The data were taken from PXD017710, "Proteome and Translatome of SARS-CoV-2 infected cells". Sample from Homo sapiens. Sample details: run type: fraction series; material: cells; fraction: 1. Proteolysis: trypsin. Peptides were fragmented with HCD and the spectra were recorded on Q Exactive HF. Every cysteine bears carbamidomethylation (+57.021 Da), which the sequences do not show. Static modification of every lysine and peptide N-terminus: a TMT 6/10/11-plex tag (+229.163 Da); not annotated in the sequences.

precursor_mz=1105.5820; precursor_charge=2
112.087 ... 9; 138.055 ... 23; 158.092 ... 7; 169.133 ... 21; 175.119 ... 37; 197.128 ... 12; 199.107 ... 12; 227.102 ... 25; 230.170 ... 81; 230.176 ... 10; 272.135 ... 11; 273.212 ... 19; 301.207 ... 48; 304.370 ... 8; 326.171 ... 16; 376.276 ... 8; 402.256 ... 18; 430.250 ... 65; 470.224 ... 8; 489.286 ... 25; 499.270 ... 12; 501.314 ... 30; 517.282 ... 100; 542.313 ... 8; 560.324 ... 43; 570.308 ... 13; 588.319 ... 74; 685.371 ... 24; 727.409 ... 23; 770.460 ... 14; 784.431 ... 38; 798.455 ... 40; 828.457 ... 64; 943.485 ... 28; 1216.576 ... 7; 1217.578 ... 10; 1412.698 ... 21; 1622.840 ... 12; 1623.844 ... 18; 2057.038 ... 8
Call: AESAPLPVSADDTPEVLNR
Conf.: high
PTMs: only the fixed ones
Precursor mass error: +2.9 ppm
Backbone bonds with an ion: 12 of 18
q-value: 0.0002
Protein: Phosphatidate cytidylyltransferase 2 (CDS2, O95674)
Position in protein: 39-57
Stretches of unproven order: P7-V8, S9-D11, P14-E15, V16-N18
Assigned peaks: 112.09: R-NH3 immonium, 158.09: y1-NH3, 169.13: PV-CO internal, 175.12: y1, 197.13: PV internal, 199.11: TP internal, 227.10: PE internal, 230.17: cleaved tag, 272.14: y2-NH3, 273.21: a1, 301.21: b1, 326.17: PEV internal, 402.26: a2, 430.25: b2, 470.22: PVSAD internal, 489.29: a3, 499.27: b3-H2O, 501.31: y4, 517.28: b3, 560.32: a4, 570.31: b4-H2O, 588.32: b4, 685.37: b5, 727.41: y6, 770.46: a6, 798.46: b6, 828.46: y7, 943.49: y8, 1216.58: y11, 1217.58: y11 isotope, 1412.70: y13, 1622.84: y15, 1623.84: y15 isotope